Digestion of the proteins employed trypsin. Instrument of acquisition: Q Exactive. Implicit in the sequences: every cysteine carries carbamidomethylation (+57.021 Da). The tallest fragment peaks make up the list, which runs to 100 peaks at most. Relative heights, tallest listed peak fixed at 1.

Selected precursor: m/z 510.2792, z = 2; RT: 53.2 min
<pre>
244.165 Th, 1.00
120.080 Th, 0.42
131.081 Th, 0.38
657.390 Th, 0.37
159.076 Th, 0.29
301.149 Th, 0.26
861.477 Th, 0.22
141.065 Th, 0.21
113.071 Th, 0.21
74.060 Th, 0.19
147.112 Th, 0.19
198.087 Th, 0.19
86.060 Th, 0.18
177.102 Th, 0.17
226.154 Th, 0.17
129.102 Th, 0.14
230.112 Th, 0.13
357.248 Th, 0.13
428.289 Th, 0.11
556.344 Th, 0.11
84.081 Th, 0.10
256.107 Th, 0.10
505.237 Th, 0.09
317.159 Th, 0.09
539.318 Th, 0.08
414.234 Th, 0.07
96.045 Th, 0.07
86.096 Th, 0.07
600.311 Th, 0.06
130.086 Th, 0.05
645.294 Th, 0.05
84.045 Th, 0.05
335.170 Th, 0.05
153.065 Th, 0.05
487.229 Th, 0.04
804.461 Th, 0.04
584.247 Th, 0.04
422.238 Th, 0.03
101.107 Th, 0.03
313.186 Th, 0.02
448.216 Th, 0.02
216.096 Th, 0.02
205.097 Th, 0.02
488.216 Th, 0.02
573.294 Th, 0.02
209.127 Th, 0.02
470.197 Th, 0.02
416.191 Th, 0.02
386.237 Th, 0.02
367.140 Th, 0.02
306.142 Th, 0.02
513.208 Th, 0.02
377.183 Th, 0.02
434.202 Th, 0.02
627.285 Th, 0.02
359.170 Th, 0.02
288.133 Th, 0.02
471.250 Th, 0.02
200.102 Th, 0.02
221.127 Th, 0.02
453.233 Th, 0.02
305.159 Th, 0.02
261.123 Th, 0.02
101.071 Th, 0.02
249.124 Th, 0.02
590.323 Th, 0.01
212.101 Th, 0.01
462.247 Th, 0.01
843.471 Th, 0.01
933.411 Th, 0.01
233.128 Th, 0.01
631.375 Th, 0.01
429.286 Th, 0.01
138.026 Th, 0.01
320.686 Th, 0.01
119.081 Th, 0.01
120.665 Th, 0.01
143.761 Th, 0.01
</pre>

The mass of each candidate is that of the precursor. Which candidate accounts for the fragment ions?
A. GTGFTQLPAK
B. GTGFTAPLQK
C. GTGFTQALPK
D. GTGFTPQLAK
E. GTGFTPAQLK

C

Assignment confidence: high, 99%
Ion assignments:
74.06	imm T
84.05	imm Q-NH3
84.08	imm K-NH3
86.10	imm L/I
101.07	imm Q
101.11	imm K
120.08	imm F
129.10	y1-H2O
130.09	y1-NH3
131.08	a2
141.07	b2-H2O
147.11	y1
159.08	b2
177.10	internal GF-CO
198.09	b3-H2O
200.10	internal QA
205.10	internal GF
212.10	internal TQ-H2O
216.10	b3
221.13	internal FT-CO
226.15	y2-H2O
230.11	internal TQ
244.17	y2
249.12	internal FT
288.13	internal TGF-H2O
301.15	internal TQA
306.14	internal TGF
313.19	internal QAL
320.69	y6-NH3²⁺
357.25	y3
359.17	internal FTQ-H2O
377.18	internal FTQ
414.23	internal TQAL
422.24	y8-H2O²⁺
428.29	y4
434.20	internal GFTQ
448.22	internal FTQA
539.32	y5-NH3
556.34	y5
645.29	b7-H2O
657.39	y6
804.46	y7
843.47	y8-H2O
861.48	y8